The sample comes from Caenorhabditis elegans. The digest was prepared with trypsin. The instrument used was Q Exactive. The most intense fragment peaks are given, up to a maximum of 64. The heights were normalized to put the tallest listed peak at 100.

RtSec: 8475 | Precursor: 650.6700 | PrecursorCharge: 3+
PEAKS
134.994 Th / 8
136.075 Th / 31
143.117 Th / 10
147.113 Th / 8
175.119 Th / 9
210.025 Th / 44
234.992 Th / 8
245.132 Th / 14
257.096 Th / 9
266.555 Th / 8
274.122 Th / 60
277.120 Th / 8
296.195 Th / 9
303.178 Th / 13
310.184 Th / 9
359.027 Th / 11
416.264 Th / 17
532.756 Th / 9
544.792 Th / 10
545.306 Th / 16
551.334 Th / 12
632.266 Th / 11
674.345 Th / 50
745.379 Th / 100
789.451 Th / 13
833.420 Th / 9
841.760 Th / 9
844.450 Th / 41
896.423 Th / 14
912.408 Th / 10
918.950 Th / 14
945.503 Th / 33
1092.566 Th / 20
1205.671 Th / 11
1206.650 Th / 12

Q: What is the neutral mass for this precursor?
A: 1948.988 Da; that is (m/z − 1.00728) times 3.

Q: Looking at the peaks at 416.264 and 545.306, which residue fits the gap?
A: Taking the difference yields 129.042, in agreement with glutamate (E), residue mass 129.043.

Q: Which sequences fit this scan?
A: IC[Carbamidomethyl]LDDKLFTVAEEIGAR, 99%

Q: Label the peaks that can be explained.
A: 175.119 -> y1 | 274.122 -> b2 | 303.178 -> y3 | 416.264 -> y4 | 545.306 -> y5 | 674.345 -> y6 | 745.379 -> y7 | 844.450 -> y8 | 918.950 -> y16++ | 945.503 -> y9 | 1092.566 -> y10 | 1205.671 -> y11

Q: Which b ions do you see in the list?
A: b2.

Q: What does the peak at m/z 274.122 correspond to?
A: Ion b2 is the peak at m/z 274.122: the first 2 residues (IC), charge 1+.

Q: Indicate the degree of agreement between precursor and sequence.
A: That is an error of -2.4 ppm, since the calculated m/z is 650.6715.